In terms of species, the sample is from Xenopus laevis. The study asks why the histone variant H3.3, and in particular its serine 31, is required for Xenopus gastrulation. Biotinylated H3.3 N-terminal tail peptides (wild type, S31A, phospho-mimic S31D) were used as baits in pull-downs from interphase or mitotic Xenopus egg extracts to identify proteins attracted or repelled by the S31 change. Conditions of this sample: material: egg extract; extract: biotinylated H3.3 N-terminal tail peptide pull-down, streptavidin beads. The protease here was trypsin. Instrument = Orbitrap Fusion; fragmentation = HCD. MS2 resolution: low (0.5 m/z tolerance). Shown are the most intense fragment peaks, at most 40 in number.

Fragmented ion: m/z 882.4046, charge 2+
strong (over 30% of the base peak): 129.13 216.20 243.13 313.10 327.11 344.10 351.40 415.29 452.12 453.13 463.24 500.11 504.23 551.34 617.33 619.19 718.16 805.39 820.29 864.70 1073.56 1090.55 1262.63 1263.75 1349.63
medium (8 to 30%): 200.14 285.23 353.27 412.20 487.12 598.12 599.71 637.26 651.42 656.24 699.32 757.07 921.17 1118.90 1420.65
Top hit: TNQASGDGLDSTLKQDN [0.99]
Elemental formula: C69H114N22O32
Mass error: -1.3 ppm
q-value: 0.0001
Residues the ladder does not order: T1-N2, G6-D7, G8-D10, S11-T12, K14-N17
Peaks accounted for: 344.10 b3, 216.20 b2, 504.23 y4, 617.33 y5, 1090.55 y10, 805.39 y7, 1349.63 y13, 1262.63 y12, 327.11 b3-NH3, 415.29 b4, 487.12 y4-NH3, 656.24 b7-H2O, 1420.65 y14